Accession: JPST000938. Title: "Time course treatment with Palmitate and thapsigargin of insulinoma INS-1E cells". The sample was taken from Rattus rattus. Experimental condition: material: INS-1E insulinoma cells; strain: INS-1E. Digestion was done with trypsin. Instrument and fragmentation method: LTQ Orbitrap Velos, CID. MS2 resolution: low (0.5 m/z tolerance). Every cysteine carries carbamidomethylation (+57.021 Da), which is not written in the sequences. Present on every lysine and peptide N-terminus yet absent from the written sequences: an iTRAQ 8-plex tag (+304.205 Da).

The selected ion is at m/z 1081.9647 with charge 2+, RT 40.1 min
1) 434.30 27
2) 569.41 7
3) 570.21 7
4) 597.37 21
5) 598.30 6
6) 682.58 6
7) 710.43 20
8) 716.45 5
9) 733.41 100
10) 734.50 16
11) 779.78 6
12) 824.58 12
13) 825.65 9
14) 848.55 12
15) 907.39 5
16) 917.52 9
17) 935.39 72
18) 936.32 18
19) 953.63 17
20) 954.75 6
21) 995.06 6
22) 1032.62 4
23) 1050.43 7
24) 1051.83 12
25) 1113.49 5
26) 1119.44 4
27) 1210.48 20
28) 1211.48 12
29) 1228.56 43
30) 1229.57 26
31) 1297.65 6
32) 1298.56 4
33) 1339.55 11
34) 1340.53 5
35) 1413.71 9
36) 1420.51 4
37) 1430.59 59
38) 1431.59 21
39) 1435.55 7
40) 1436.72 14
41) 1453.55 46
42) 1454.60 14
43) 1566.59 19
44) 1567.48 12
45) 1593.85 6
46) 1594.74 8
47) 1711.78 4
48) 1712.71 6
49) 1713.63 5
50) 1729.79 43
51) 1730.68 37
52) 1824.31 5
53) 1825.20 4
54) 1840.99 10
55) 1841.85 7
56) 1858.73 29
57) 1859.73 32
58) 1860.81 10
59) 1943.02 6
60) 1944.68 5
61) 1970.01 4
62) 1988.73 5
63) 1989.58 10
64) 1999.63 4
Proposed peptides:
1. EYINECDSDYHEER (0.99)
Mods: only the fixed ones
Molecular formula: C83[13C]7H131N24[15N]O35S
Theoretical neutral mass: 2161.9165 Da
Matched intensity: 74%
Bonds covered: 11 of 13
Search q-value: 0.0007
Protein: ubiquitinyl hydrolase 1 (Usp9x, A0A0G2K2C7)
Residues: 864-877
Observed mass: 2161.915 Da
Order not shown by the fragments: H11-E13
Assigned peaks: 434.30 b1+, 569.41 a2+, 597.37 b2+, 598.30 b2+ M+1, 682.58 a3+, 710.43 b3+, 716.45 y5-NH3+, 733.41 y5+, 734.50 y5+ M+1, 824.58 b4+, 848.55 y6+, 935.39 y7+, 936.32 y7+ M+1, 953.63 b5+, 954.75 b5+ M+1, 995.06 b13++, 1050.43 y8+, 1113.49 b6+, 1210.48 y9+, 1211.48 y9+ M+1, 1228.56 b7+, 1229.57 b7+ M+1, 1297.65 b8-H2O+, 1339.55 y10+, 1340.53 y10+ M+1, 1413.71 b9-NH3+, 1430.59 b9+, 1431.59 b9+ M+1, 1435.55 y11-H2O+, 1453.55 y11+, 1454.60 y11+ M+1, 1566.59 y12+, 1567.48 y12+ M+1, 1593.85 b10+, 1711.78 y13-H2O+, 1729.79 y13+, 1988.73 b13+